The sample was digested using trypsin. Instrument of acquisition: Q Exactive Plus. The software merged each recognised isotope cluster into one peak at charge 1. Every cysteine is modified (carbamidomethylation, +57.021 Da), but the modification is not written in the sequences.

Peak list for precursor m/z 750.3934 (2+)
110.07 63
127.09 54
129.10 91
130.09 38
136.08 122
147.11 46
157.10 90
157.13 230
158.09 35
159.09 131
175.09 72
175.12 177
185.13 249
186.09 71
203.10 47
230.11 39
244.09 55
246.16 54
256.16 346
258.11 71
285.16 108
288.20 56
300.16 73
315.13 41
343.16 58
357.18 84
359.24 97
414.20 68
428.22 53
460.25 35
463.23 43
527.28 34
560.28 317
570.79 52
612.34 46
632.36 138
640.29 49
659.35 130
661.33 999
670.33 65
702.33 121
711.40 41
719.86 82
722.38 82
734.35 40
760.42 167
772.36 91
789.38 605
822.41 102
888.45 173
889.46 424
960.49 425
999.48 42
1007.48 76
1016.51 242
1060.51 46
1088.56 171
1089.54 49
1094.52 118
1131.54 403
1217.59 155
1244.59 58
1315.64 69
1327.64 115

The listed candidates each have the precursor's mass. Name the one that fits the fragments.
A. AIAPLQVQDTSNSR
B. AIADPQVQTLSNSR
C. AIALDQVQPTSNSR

C. b and y ions matched to peaks: 5 for A, 5 for B and 12 for C.

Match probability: 99%
Fragment annotation:
m/z 175.12: y1
m/z 463.23: y4
m/z 661.33: y6
m/z 789.38: y7
m/z 888.45: y8
m/z 1016.51: y9
m/z 1131.54: y10
m/z 1315.64: y12
m/z 185.13: b2
m/z 256.16: b3
m/z 612.34: b6
m/z 711.40: b7
m/z 158.09: y1-NH3
m/z 772.36: y7-NH3
m/z 999.48: y9-NH3
m/z 157.13: a2
m/z 244.09: internal DQ
m/z 300.16: internal ALD
m/z 343.16: internal DQV
m/z 357.18: internal LDQ
m/z 414.20: internal QPTS
m/z 428.22: internal ALDQ